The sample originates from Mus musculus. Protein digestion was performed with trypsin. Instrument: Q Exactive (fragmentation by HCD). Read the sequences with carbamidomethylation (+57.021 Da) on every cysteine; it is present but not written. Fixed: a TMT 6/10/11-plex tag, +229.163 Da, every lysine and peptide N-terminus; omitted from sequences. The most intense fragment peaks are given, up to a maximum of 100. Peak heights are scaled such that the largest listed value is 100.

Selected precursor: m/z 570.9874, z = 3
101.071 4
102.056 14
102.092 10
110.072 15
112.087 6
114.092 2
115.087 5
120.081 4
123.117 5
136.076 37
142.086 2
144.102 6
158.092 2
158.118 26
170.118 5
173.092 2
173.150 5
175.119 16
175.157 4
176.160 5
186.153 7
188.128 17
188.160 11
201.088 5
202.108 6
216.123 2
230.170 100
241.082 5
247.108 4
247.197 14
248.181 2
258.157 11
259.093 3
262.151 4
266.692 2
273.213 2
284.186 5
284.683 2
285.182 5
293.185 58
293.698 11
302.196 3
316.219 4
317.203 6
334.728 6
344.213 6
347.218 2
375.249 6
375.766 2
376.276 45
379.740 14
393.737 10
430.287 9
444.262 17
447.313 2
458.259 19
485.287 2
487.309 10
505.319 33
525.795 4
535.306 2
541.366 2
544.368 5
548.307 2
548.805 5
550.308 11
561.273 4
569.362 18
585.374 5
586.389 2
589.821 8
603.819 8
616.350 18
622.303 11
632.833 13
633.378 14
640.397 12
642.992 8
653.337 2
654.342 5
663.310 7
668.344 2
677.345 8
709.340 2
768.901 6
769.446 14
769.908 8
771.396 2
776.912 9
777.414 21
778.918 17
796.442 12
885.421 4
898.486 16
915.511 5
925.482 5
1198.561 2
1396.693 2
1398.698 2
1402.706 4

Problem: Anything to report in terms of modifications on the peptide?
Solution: No reportable modification.

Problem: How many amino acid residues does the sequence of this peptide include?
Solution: Residues: 10.

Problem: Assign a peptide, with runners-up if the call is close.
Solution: SLRAEEYQEK
Assignment confidence: very strong

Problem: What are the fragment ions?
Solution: {"230.170": "tag ion", "376.276": "y1", "136.076": "immonium Y", "505.319": "y2", "458.259": "b6²⁺", "616.350": "y3-NH3", "569.362": "b3-NH3", "898.486": "b6-NH3", "102.056": "immonium E", "633.378": "y3", "769.446": "b5-NH3", "640.397": "b4-NH3", "796.442": "y4", "293.698": "b3²⁺", "393.737": "b5²⁺", "487.309": "y2-H2O", "430.287": "b2", "603.819": "b8²⁺", "112.087": "immonium R-NH3", "317.203": "b1", "925.482": "y5", "915.511": "b6", "285.182": "b3-NH3²⁺", "101.071": "immonium Q", "668.344": "b9²⁺", "586.389": "b3"}

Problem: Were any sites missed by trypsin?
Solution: Yes; the enzyme missed 1, after R3.

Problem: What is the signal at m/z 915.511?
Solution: The ion at m/z 915.511 is b6, corresponding to the first 6 residues (SLRAEE), charge 1+.

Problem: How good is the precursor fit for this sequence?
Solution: Calculation gives m/z 570.9857, hence an error of +2.9 ppm.

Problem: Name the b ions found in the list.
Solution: b1, b2, b3, b5, b6, b8 and b9.